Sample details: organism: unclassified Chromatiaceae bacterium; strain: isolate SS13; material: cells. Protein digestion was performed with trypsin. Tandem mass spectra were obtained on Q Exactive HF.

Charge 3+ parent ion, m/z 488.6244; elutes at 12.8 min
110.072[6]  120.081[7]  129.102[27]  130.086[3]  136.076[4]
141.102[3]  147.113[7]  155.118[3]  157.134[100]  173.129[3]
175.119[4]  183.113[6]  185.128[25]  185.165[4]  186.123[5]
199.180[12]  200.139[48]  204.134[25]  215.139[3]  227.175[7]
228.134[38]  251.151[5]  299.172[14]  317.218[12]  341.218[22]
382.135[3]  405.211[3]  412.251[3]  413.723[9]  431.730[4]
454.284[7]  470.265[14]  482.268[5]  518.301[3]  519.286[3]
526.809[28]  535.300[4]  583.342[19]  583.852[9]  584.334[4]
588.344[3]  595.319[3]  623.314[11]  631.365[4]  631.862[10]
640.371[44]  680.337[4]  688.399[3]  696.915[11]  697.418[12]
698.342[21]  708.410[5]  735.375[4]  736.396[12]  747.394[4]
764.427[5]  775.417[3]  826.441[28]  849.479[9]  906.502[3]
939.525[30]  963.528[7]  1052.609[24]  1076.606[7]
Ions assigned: [(147.113, "y1"), (204.134, "y2"), (317.218, "y3"), (698.342, "y6"), (826.441, "y7"), (413.723, "y7²⁺"), (939.525, "y8"), (470.265, "y8²⁺"), (1052.609, "y9"), (526.809, "y9²⁺"), (640.371, "y11²⁺"), (696.915, "y12²⁺"), (185.128, "b2"), (299.172, "b3"), (412.251, "b4"), (129.102, "y1-H2O"), (130.086, "y1-NH3"), (186.123, "y2-H2O"), (680.337, "y6-H2O"), (405.211, "y7-NH3²⁺"), (631.365, "y11-H2O²⁺"), (631.862, "y11-NH3²⁺"), (688.399, "y12-NH3²⁺"), (157.134, "a2"), (199.180, "int IL-CO"), (200.139, "int LN-CO"), (227.175, "int IL"), (228.134, "int LN"), (251.151, "int HI"), (341.218, "int LNI"), (382.135, "int DEH"), (110.072, "H immonium"), (697.418, "y12²⁺ isotope")]
Best hit: ALNILLKDEHIGK
Est. probability: 99%
Molecular formula: C66H114N18O19
Monoisotopic mass: 1462.8508 Da
Error: +0.4 ppm
Intensity explained: 78%
Residues whose order the peaks leave open: D8-H10